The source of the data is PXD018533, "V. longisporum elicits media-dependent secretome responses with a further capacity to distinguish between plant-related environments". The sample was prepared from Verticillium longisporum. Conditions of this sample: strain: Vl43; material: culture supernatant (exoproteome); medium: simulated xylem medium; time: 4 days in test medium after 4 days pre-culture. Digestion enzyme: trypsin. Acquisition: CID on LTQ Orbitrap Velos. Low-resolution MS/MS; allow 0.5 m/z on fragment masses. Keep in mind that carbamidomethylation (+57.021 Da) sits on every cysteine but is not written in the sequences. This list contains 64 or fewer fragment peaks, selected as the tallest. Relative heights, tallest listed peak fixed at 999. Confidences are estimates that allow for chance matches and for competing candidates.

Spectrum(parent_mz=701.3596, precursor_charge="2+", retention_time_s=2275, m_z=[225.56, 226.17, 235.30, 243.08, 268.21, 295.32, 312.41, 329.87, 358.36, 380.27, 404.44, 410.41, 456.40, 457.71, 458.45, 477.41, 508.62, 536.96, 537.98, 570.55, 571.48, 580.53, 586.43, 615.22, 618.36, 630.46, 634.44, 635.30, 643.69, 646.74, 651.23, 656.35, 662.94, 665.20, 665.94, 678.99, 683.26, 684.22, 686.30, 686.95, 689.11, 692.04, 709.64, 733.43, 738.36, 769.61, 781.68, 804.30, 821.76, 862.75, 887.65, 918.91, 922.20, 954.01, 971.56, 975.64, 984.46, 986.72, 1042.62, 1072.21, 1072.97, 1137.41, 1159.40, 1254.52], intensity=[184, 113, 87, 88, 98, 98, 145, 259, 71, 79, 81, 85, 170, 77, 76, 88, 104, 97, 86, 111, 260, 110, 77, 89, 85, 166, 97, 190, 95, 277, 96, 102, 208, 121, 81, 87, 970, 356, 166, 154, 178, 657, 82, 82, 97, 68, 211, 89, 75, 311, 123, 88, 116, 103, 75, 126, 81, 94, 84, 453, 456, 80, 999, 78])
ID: NQSPINLASSGWK [99%]
Calculated monoisotopic mass: 1400.7048 Da
Intensity explained: 31%
Bonds covered: 6 of 12
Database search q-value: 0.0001
Stretches of unproven order: N1-Q2, N6-L7, A8-S9, S10-K13
Peak annotations: 226.17: b2-NH3+, 243.08: b2+, 477.41: y4+, 536.96: y10++, 580.53: y11++, 618.36: y6-NH3+, 635.30: y6+, 692.04: precursor-H2O++, 862.75: y8+, 975.64: y9+, 1072.21: y10+, 1159.40: y11+